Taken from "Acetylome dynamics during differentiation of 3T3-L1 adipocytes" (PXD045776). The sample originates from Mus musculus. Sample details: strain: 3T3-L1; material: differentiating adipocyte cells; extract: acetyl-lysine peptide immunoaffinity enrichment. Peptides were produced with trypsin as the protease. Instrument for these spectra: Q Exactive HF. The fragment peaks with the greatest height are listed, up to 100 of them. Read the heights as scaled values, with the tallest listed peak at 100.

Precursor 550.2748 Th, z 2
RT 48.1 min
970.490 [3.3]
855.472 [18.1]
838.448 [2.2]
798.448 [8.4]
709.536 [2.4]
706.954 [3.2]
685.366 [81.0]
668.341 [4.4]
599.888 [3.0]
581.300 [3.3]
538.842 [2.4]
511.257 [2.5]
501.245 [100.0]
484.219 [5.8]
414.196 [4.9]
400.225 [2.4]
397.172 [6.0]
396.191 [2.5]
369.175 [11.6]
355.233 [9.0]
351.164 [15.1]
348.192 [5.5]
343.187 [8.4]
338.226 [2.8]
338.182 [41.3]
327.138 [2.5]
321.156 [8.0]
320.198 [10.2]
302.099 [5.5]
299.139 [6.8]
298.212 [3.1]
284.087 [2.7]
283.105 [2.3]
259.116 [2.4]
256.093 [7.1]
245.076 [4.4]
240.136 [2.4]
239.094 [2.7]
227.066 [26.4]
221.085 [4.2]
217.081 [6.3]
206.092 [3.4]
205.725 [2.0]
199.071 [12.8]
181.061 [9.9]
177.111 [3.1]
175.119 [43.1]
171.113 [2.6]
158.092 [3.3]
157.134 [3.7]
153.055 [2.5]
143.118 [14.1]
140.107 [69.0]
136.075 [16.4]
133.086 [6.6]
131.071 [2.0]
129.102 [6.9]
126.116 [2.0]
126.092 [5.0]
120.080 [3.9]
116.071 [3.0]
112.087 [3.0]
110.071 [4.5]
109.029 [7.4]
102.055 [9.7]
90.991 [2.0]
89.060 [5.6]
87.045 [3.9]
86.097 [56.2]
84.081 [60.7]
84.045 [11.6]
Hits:
1. EDGLK[+56.0262]YYR [90%]
Modified residues: propionylation on K5
Chemical formula: C50H74N12O16
Monoisotopic mass: 1098.5346 Da
Error: +0.4 ppm
Cleavages seen: 7 of 7
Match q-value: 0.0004
Residues the ladder does not order: none
Peaks accounted for: 84.045: imm. E-H2O, 86.097: imm. L/I, 102.055: a1+, 112.087: imm. R-NH3, 136.075: imm. Y, 143.118: internal GL-CO, 158.092: y1-NH3+, 171.113: internal GL, 175.119: y1+, 217.081: a2+, 227.066: b2-H2O+, 245.076: b2+, 284.087: b3-H2O+, 298.212: internal LK[+56.0262], 302.099: b3+, 320.198: internal K[+56.0262]Y-CO, 321.156: y2-NH3+, 338.182: y2+, 343.187: y4++, 348.192: internal K[+56.0262]Y, 355.233: internal GLK[+56.0262], 397.172: b4-H2O+, 484.219: y3-NH3+, 501.245: y3+, 511.257: internal K[+56.0262]YY, 668.341: y4-NH3+, 685.366: y4+, 798.448: y5+, 838.448: y6-NH3+, 855.472: y6+, 970.490: y7+